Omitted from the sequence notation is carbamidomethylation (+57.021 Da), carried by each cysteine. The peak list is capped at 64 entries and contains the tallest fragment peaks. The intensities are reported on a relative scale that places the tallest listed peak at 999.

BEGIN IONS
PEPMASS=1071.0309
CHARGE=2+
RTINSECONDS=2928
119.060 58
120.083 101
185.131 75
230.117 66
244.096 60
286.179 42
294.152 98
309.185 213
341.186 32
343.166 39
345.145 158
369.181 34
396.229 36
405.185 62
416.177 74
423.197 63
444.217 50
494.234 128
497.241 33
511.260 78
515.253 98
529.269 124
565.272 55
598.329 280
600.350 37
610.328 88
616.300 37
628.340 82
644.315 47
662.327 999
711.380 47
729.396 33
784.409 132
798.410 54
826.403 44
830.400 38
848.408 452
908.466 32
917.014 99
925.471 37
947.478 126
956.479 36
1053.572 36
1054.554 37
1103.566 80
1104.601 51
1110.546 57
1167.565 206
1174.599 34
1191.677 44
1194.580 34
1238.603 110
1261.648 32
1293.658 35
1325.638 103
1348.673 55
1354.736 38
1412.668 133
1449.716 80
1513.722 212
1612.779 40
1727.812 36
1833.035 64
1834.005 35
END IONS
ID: IATQDVTSSAGYVWPAAEM[Oxidation]K
Estimated confidence: 0.99
Modified residues: oxidation on M19 | Calculated mass: 2140.0147 Da | Precursor mass error: +15.2 ppm | Explained intensity: 79% | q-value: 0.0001 | From protein: Phosphate/phosphite/phosphonate ABC transporter substrate-binding protein (RAK27_07230, A0AAW9JT57) | Species: Carnobacterium maltaromaticum | Measured neutral mass: 2140.047 Da | Order not shown by the fragments: I1-A2, M19-K20
Identified fragments:
ion	m/z
b2	185.131
internal TQ	230.117
internal QD	244.096
b3	286.179
y2	294.152
internal QDV	343.166
internal TQD	345.145
internal PAAE	369.181
b4-H2O	396.229
y3-H2O	405.185
y3	423.197
internal TQDV	444.217
y4	494.234
b5-H2O	511.260
b5	529.269
y5	565.272
y6-CH4SO	598.329
b6-H2O	610.328
b6	628.340
y6-H2O	644.315
y6	662.327
b7-H2O	711.380
y7-CH4SO	784.409
b8-H2O	798.410
y7-H2O	830.400
y7	848.408
y8	947.478
b10-H2O	956.479
y10-CH4SO	1103.566
y9	1110.546
y10	1167.565
y11-CH4SO	1174.599
b12	1194.580
y11	1238.603
b13	1293.658
y12	1325.638
y13-CH4SO	1348.673
y13	1412.668
y14-CH4SO	1449.716
y14	1513.722
y15	1612.779
y16	1727.812

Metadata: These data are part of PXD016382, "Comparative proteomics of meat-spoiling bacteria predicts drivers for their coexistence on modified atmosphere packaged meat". The peptides come from proteins digested with trypsin. Precursors were fragmented using HCD; instrument: Q Exactive HF-X.